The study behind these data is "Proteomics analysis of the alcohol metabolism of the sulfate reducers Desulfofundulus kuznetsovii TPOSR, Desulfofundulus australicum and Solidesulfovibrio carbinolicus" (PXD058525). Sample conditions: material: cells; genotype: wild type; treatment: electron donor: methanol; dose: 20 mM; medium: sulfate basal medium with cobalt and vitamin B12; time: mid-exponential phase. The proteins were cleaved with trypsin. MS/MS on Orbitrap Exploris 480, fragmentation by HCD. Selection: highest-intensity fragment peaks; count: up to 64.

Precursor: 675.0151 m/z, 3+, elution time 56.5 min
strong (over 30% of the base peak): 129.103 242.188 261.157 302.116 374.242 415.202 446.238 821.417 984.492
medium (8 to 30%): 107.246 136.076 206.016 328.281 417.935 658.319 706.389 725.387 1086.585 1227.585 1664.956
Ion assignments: 446.24 is y4+; 706.39 is y6+ +FL; 821.42 is y7+ +D; 984.49 is y8+ +Y; 725.39 is b8+; 136.08 is imm Y
Top candidate: TGGPVAELAATAYDFLAEAR
How sure: highly likely, 90%
Molecular formula: C90H139N23O30; Monoisotopic mass: 2022.0058 Da; Intensity explained: 27%; Cleavages seen: 5 of 19; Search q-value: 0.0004; Precursor neutral mass: 2022.023 Da